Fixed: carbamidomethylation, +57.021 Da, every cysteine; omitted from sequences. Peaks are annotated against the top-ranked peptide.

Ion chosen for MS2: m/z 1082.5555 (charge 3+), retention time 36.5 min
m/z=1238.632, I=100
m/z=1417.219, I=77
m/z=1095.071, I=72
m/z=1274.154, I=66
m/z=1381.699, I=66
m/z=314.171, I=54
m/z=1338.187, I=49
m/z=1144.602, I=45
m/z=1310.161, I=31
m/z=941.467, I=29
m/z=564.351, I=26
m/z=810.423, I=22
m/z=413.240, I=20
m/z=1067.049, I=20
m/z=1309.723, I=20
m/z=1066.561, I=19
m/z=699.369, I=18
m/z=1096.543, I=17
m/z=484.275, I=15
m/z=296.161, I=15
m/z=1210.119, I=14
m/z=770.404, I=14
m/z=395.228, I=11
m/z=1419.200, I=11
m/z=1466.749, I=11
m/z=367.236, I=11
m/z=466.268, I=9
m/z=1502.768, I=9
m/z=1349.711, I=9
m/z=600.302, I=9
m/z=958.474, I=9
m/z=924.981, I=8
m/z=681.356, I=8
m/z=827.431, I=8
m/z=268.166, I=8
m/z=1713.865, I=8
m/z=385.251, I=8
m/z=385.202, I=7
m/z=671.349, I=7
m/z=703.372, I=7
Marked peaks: y4 = 564.35, y14++ = 810.42, y19++ = 1066.56, y20++ = 1095.07, y21++ = 1144.60, y22++ = 1210.12, y23++ = 1238.63, y24++ = 1274.15, y26++ = 1338.19, y27++ = 1381.70, y28++ = 1417.22, y29++ = 1466.75, b3 = 314.17, b4 = 413.24, b5 = 484.28, b8 = 699.37, b9 = 770.40, b10 = 827.43, b11 = 958.47, b3-H2O = 296.16, b4-H2O = 395.23, b5-H2O = 466.27, b8-H2O = 681.36, b13-H2O = 1096.54
Best match: ELAVASGAAGMVGGQVLDTAEDRPSALDYLIR 0.90
Modifications: none
Theoretical neutral mass: 3244.6398 Da
Intensity explained: 79%
Bond coverage: 12 of 31
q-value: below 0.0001
Source protein: Geranylgeranyl diphosphate synthase (crtE, Q1D3G3)
Position in protein: 147-178
Neutral mass: 3244.645 Da
Order taken from the database: E1-A3, G7-A8, G14-D18, T19-D28, Y29-R32

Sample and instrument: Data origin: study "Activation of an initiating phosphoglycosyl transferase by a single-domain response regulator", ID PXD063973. Sample from Myxococcus xanthus DK 1622. Experimental condition: strain: DK1622 background; material: cells. Digestion was done with trypsin. Instrument used: Orbitrap Exploris 480. Fragmentation used: HCD.